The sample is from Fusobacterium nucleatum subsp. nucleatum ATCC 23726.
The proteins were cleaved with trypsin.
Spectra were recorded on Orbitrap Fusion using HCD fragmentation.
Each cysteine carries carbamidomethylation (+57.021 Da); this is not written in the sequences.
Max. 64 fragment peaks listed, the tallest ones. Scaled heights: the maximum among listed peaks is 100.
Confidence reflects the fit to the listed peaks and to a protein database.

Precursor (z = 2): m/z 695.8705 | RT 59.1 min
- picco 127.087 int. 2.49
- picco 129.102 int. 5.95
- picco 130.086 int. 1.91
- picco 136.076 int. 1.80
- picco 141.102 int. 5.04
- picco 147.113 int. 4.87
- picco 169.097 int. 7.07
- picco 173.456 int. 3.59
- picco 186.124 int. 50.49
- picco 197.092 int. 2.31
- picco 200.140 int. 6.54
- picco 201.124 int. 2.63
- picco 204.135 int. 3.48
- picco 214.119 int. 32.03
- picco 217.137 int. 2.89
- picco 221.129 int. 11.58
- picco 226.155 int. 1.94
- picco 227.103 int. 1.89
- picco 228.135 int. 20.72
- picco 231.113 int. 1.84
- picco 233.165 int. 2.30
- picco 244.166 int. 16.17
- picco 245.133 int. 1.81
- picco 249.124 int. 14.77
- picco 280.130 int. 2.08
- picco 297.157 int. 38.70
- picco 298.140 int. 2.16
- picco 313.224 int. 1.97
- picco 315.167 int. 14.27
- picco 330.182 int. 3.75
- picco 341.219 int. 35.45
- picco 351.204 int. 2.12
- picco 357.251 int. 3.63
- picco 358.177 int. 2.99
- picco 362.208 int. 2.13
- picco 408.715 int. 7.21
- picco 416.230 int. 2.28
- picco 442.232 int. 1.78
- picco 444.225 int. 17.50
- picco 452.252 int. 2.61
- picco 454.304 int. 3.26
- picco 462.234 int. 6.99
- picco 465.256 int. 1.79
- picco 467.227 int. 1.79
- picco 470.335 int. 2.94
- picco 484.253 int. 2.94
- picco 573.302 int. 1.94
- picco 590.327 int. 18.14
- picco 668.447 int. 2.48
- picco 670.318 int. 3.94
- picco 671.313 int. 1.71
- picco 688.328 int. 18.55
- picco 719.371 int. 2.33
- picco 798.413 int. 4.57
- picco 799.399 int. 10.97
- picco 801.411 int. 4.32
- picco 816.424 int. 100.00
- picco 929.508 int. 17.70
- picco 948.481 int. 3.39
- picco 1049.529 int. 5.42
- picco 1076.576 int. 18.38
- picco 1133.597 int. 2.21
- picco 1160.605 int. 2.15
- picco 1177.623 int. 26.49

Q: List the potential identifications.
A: NVTFIPETRGEK
Confidence: near certain, 99%

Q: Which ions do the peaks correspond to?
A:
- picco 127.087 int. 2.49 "n/a"
- picco 129.102 int. 5.95 "y(1)-H2O"
- picco 130.086 int. 1.91 "y(1)-NH3"
- picco 136.076 int. 1.80 "n/a"
- picco 141.102 int. 5.04 "n/a"
- picco 147.113 int. 4.87 "y(1)"
- picco 169.097 int. 7.07 "n/a"
- picco 173.456 int. 3.59 "n/a"
- picco 186.124 int. 50.49 "a(2)"
- picco 197.092 int. 2.31 "b(2)-NH3"
- picco 200.140 int. 6.54 "n/a"
- picco 201.124 int. 2.63 "VT internal"
- picco 204.135 int. 3.48 "n/a"
- picco 214.119 int. 32.03 "b(2)"
- picco 217.137 int. 2.89 "n/a"
- picco 221.129 int. 11.58 "TF-CO internal"
- picco 226.155 int. 1.94 "n/a"
- picco 227.103 int. 1.89 "PE internal"
- picco 228.135 int. 20.72 "n/a"
- picco 231.113 int. 1.84 "TF-H2O internal"
- picco 233.165 int. 2.30 "n/a"
- picco 244.166 int. 16.17 "n/a"
- picco 245.133 int. 1.81 "n/a"
- picco 249.124 int. 14.77 "TF internal"
- picco 280.130 int. 2.08 "n/a"
- picco 297.157 int. 38.70 "b(3)-H2O"
- picco 298.140 int. 2.16 "b(3)-NH3"
- picco 313.224 int. 1.97 "n/a"
- picco 315.167 int. 14.27 "b(3)"
- picco 330.182 int. 3.75 "n/a"
- picco 341.219 int. 35.45 "n/a"
- picco 351.204 int. 2.12 "n/a"
- picco 357.251 int. 3.63 "n/a"
- picco 358.177 int. 2.99 "n/a"
- picco 362.208 int. 2.13 "TFI internal"
- picco 408.715 int. 7.21 "y(7) 2+"
- picco 416.230 int. 2.28 "n/a"
- picco 442.232 int. 1.78 "n/a"
- picco 444.225 int. 17.50 "b(4)-H2O"
- picco 452.252 int. 2.61 "n/a"
- picco 454.304 int. 3.26 "n/a"
- picco 462.234 int. 6.99 "b(4)"
- picco 465.256 int. 1.79 "y(8) 2+"
- picco 467.227 int. 1.79 "n/a"
- picco 470.335 int. 2.94 "n/a"
- picco 484.253 int. 2.94 "PETR internal"
- picco 573.302 int. 1.94 "y(5)-NH3"
- picco 590.327 int. 18.14 "y(5)"
- picco 668.447 int. 2.48 "n/a"
- picco 670.318 int. 3.94 "PETRGE internal"
- picco 671.313 int. 1.71 "n/a"
- picco 688.328 int. 18.55 "n/a"
- picco 719.371 int. 2.33 "y(6)"
- picco 798.413 int. 4.57 "y(7)-H2O"
- picco 799.399 int. 10.97 "y(7)-NH3"
- picco 801.411 int. 4.32 "b(7)"
- picco 816.424 int. 100.00 "y(7)"
- picco 929.508 int. 17.70 "y(8)"
- picco 948.481 int. 3.39 "n/a"
- picco 1049.529 int. 5.42 "n/a"
- picco 1076.576 int. 18.38 "y(9)"
- picco 1133.597 int. 2.21 "n/a"
- picco 1160.605 int. 2.15 "y(10)-NH3"
- picco 1177.623 int. 26.49 "y(10)"

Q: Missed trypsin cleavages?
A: 1, on the C-terminal side of R9.

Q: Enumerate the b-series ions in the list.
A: b2, b3, b4 and b7.

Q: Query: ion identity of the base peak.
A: That's y(7) at m/z 816.424, in other words the last 7 residues (PETRGEK), charge 1+.

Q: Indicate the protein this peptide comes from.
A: Phosphoglycerate kinase (pgk, Q8RFN7), residues 87 to 98.